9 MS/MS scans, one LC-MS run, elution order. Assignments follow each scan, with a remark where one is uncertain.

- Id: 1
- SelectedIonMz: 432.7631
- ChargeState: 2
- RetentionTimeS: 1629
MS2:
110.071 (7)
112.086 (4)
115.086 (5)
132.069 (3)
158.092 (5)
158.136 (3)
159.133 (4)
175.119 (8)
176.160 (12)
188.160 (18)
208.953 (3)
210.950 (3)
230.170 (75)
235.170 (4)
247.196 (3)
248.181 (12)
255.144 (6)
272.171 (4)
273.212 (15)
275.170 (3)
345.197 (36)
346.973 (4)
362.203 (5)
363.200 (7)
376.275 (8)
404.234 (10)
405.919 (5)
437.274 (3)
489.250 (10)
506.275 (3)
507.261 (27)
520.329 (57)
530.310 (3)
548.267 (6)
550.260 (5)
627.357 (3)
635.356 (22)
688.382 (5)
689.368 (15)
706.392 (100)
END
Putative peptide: unassigned

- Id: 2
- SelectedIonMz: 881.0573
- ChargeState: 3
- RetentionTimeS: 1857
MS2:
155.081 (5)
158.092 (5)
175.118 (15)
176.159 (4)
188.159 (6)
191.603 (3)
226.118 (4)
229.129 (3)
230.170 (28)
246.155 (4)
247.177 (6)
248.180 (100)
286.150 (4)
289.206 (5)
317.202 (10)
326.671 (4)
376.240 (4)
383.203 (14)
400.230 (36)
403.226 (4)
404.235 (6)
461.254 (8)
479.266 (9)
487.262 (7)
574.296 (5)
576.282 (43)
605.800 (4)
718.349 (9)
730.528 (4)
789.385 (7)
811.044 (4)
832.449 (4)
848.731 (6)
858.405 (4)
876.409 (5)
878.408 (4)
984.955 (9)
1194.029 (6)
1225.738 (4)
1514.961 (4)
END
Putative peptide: no reliable match

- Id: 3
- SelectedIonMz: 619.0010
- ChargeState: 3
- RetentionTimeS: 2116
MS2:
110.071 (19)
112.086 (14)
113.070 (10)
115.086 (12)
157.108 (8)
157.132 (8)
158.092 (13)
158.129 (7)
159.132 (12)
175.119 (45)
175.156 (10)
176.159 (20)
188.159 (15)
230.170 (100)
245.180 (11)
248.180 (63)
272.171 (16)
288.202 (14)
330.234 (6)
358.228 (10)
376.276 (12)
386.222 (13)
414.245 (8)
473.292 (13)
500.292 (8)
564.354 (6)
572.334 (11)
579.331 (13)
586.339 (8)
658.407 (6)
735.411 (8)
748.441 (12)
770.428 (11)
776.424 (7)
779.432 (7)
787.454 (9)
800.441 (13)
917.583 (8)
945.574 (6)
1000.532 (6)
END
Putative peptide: (tmt)-QK(tmt)TEPDRSS(ph)LR [0.55]; (tmt)-QK(tmt)TEPDRS(ph)SLR [0.15]
Annotation, assuming the first:
- Imm-R-NH3, 112.086
- y1-H2O, 157.108
- y1-NH3, 158.092
- y1, 175.119
- whole tag, 230.170
- y2, 288.202
- a1, 330.234
- b1, 358.228
- b4++, 473.292
- b6++, 579.331
- prec-H3PO4+++, 586.339
- b9-H3PO4++, 735.411
- a4, 917.583
- b4, 945.574

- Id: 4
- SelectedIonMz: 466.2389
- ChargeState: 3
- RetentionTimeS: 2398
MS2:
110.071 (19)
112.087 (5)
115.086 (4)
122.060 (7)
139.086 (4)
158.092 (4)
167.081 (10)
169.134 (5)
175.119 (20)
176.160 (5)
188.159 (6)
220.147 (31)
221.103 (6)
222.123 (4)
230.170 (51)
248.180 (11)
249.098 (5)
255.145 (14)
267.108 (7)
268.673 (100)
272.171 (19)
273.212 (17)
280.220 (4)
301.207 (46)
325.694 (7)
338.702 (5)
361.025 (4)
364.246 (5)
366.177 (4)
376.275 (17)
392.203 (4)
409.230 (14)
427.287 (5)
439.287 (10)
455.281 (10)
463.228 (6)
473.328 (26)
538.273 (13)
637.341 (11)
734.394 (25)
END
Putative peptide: no confident match

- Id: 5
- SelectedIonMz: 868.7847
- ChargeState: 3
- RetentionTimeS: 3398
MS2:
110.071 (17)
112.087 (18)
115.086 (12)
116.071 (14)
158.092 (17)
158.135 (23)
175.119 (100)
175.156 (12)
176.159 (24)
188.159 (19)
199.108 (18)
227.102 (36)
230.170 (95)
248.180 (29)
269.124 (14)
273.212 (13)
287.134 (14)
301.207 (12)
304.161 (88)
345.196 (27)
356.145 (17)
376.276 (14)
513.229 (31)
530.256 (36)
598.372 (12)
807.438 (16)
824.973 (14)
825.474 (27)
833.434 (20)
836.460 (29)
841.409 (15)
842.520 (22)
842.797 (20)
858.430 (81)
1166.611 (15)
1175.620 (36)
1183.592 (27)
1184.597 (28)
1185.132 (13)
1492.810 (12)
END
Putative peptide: no reliable match

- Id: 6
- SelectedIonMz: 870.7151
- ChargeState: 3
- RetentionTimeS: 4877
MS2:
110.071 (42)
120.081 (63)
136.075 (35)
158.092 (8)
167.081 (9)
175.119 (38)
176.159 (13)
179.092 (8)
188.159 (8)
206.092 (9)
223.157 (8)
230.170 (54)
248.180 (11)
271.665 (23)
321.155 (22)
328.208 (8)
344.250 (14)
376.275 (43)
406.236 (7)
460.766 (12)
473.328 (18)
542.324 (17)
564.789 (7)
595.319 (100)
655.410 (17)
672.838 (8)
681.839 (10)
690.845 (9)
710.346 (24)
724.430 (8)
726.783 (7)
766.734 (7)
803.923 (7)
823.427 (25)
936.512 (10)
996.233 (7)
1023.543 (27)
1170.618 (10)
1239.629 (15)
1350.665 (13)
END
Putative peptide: unidentified

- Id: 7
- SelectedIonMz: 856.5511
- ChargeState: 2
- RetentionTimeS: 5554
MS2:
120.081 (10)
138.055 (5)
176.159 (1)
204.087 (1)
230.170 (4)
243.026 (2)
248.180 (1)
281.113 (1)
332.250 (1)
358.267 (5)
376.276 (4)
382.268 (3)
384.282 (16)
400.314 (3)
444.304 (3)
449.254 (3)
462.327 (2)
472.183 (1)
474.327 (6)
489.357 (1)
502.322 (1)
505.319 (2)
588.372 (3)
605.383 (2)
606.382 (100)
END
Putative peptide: no peptide assigned

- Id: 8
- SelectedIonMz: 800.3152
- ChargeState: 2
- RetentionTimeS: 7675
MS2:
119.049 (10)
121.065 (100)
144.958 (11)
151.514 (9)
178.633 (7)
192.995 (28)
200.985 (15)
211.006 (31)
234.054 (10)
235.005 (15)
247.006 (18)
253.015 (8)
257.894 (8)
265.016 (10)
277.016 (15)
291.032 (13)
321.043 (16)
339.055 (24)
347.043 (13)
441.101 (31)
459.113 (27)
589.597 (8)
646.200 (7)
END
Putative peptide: (ac)-DT(ph)SS(ph)EMLVRFGR [0.10]; (ac)-DT(ph)S(ph)SEMLVRFGR [0.10]; (ac)-DTS(ph)S(ph)EMLVRFGR [0.05]
Annotation, assuming the first:
- b2-H2O, 321.043
- b2, 339.055

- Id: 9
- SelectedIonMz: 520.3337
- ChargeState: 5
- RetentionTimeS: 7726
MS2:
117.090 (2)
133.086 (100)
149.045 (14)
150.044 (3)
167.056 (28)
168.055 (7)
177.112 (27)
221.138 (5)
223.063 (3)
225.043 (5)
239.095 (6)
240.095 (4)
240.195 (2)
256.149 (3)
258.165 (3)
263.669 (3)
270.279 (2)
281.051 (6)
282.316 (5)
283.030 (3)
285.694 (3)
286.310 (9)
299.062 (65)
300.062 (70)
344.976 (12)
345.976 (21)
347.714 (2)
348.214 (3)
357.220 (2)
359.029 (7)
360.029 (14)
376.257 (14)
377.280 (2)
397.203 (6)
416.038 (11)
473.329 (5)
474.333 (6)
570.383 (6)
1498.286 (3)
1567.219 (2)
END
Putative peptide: no peptide assigned

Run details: The sample derives from Homo sapiens. The sample: strain: KKU-100; material: biliary tract cancer cells; extract: IMAC phosphopeptide enrichment. Digestion protease: trypsin. MS used: Q Exactive.